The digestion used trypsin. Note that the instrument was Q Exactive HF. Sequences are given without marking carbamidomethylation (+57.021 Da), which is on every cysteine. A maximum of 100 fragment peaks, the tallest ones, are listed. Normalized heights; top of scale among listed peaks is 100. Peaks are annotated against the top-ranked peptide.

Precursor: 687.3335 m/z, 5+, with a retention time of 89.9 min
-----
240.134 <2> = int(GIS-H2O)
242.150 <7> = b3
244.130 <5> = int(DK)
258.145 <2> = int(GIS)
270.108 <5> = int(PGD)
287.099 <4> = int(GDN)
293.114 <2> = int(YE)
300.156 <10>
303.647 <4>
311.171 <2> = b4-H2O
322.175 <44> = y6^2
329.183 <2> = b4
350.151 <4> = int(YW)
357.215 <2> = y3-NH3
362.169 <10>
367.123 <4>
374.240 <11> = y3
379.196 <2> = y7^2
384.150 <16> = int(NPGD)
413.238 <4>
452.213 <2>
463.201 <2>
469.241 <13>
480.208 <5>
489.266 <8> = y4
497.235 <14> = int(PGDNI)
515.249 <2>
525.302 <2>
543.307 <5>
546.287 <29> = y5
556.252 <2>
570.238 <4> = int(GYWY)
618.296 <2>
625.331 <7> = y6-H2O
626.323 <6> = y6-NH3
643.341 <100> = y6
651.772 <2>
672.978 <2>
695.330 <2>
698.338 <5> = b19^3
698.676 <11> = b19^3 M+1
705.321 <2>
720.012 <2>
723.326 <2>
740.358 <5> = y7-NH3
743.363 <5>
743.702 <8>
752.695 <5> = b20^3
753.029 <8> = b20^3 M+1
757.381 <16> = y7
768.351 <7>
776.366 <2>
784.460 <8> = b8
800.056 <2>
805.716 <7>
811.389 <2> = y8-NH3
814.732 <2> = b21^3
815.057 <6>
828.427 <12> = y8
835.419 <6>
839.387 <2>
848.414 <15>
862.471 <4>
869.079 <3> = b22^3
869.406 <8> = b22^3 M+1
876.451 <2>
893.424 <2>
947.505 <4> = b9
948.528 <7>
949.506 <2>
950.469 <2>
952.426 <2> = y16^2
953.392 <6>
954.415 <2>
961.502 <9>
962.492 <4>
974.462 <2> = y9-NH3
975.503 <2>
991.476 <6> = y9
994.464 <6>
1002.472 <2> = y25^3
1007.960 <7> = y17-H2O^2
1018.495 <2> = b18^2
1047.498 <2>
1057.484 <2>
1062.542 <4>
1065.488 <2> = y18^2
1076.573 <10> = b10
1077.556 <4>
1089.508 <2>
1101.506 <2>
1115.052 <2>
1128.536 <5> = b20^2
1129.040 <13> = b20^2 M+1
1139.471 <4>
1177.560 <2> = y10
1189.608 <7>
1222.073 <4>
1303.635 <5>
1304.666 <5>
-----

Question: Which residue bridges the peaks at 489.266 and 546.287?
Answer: The spacing of 57.021 matches glycine (G), whose residue mass is 57.021.

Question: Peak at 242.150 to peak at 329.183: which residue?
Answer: A gap of 87.033 fits serine (S), residue mass 87.032.

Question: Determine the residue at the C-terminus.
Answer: Lysine, i.e. K.

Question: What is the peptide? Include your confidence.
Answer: AGISVDKLYELNPEHMTHGYWYANPGDNIK (99%)

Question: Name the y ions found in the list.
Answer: y3, y4, y5, y6, y7, y8, y9, y10, y16, y18 and y25.

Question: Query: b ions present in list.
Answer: b3, b4, b8, b9, b10, b18, b19, b20, b21 and b22.

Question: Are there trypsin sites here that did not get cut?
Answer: After K7; 1 in total.

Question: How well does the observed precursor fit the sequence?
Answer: From the calculated m/z, 687.3322, an error of +1.9 ppm follows.